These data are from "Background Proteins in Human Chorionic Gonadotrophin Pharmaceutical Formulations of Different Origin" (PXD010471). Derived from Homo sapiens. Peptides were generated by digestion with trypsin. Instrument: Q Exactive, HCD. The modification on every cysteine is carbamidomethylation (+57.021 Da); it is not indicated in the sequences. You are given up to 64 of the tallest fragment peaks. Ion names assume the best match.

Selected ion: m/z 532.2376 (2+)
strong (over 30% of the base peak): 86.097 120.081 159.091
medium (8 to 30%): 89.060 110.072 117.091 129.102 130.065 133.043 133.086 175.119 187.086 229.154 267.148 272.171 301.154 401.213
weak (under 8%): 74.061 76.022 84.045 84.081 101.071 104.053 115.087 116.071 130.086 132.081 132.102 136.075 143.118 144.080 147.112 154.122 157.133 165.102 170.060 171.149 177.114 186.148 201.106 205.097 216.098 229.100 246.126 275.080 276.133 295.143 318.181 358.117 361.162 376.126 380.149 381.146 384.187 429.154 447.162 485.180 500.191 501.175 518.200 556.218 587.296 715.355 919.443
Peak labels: 74.061: imm T; 86.097: imm L/I; 104.053: imm M; 132.102: y1; 133.043: a1; 159.091: imm W; 275.080: b2; 318.181: y2; 358.117: b3-18; 376.126: b3; 429.154: b4-18; 447.162: b4; 500.191: b5-18; 501.175: b5-17; 518.200: b5
Call: CNTAAPMWL, 90%
Mods: only the fixed ones
Molecular formula: C46H70N12O13S2
Error: -1.9 ppm
Intensity explained: 38%
Cleavages seen: 6 of 8
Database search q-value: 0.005
Source protein: Uromodulin (UMOD, P07911)
Taxon: Homo sapiens
Termini: one end was not made by the enzyme
Residues whose order the peaks leave open: C1-N2, P6-M7